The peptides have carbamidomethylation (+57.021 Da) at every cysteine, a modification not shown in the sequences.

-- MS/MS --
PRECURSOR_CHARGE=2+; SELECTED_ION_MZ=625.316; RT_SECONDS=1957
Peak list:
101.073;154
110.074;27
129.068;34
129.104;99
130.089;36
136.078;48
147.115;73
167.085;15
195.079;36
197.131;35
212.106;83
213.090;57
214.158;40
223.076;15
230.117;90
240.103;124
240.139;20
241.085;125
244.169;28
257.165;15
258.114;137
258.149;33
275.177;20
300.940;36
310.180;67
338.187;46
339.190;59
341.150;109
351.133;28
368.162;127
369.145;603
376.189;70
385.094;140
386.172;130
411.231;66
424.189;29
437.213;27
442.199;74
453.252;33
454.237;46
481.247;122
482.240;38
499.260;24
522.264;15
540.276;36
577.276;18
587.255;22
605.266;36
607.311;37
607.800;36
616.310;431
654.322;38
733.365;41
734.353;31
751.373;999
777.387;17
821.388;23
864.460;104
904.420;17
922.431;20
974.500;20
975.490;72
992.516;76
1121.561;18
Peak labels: 101.073 a1, 129.104 y1-H2O, 130.089 y1-NH3, 136.078 Y immonium, 147.115 y1, 212.106 internal-PN, 230.117 a2, 240.103 b2-H2O, 241.085 b2-NH3, 258.114 b2, 310.180 y2, 341.150 internal-PNE, 368.162 b3-H2O, 369.145 b3-NH3, 376.189 y6++, 386.172 b3, 411.231 y3, 442.199 internal-PNET, 453.252 internal-QIPN, 454.237 internal-IPNE, 481.247 b4-H2O, 499.260 b4, 522.264 y4-H2O, 540.276 y4, 605.266 internal-PNETY, 616.310 precursor-H2O++, 654.322 y5, 733.365 y6-H2O, 734.353 y6-NH3, 751.373 y6, 821.388 b7-H2O, 864.460 y7, 922.431 b8-H2O, 974.500 y8-H2O, 975.490 y8-NH3, 992.516 y8, 1121.561 y9
ID: QEQIPNETYK
Est. probability: 0.99
Molecular formula: C54H84N14O20
Monoisotopic mass: 1248.5986 Da
Matched intensity: 83%
Backbone bonds with an ion: 9 of 9
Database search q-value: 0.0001
From protein: Transcription termination/antitermination protein NusA (nusA, A0AAW9JU36)
Location: 164-173
Species: Carnobacterium maltaromaticum
Observed mass: 1248.617 Da
Residues whose order the peaks leave open: none

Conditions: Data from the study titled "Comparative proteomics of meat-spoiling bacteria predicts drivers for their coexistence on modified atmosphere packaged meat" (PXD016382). Experimental condition: material: bacterial cells; medium: meat simulation medium; time: exponential growth phase. The digest was prepared with trypsin. How were the spectra acquired? On Q Exactive HF-X, using HCD.